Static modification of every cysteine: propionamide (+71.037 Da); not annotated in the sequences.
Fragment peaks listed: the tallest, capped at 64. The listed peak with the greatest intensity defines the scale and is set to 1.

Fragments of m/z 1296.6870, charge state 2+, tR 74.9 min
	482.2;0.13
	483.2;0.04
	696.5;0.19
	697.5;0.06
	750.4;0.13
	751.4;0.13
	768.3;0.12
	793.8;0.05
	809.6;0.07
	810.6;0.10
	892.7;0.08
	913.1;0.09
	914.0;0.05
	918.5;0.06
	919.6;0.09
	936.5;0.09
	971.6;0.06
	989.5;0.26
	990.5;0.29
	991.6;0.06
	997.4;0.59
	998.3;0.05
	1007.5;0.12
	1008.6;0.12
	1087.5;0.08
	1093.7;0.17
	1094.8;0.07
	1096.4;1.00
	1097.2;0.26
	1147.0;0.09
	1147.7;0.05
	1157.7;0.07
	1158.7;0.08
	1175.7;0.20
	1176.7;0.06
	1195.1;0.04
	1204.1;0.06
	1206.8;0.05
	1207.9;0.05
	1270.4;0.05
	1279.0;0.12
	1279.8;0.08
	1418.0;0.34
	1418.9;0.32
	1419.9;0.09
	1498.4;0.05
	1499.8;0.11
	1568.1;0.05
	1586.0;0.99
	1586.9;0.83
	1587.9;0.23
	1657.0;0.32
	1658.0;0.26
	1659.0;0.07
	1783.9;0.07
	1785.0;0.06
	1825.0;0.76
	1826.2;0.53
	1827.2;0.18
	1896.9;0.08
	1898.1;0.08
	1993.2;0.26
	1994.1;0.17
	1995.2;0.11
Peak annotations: 482.2 = b5-NH3 or y4, 696.5 = y6, 750.4 = b8-H2O, 768.3 = b8, 793.8 = y15^2+, 809.6 = y7, 913.1 = y18^2+, 918.5 = b10-H2O, 919.6 = b10-NH3, 936.5 = b10, 989.5 = b11-H2O, 990.5 = b11-NH3, 991.6 = b11-NH3 isotope, 997.4 = y20^2+, 1007.5 = b11, 1087.5 = b12-NH3, 1093.7 = y10, 1094.8 = y10 isotope, 1096.4 = y22^2+, 1147.0 = y23^2+, 1147.7 = a13, 1157.7 = b13-H2O, 1158.7 = b13-NH3, 1175.7 = b13, 1176.7 = b13 isotope, 1204.1 = y24^2+, 1206.8 = y11, 1418.0 = y13, 1418.9 = y13 isotope, 1499.8 = b16, 1568.1 = y15-H2O, 1586.0 = y15, 1586.9 = y15 isotope, 1657.0 = y16, 1658.0 = y16 isotope, 1783.9 = b19, 1785.0 = b19 isotope, 1825.0 = y18, 1826.2 = y18 isotope, 1896.9 = b20, 1898.1 = b20 isotope, 1993.2 = y20, 1994.1 = y20 isotope
Leading candidate: ADNTPTPAPAAPAPNLGNIITIFSTK
Estimated confidence: firm, 99%
Next best: none found
PTMs: none; Elemental formula: C116H186N30O37; Monoisotopic mass: 2591.3595 Da; Backbone bonds with an ion: 12 of 25

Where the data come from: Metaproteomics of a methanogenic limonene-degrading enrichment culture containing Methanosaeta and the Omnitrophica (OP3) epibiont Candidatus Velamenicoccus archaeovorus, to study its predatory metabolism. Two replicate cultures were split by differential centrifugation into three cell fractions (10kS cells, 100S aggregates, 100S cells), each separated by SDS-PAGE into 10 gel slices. Experimental condition: run type: fraction series; organism: Methanosaeta and Candidatus Velamenicoccus archaeovorus (enrichment culture); material: cells; medium: methanogenic medium with limonene as carbon source; extract: 10 000 S pellet (10kS cells); fraction: gel slice 02. The protease used was trypsin. Run on LTQ Orbitrap Velos, fragmented with CID. MS2 resolution: low (0.5 m/z tolerance).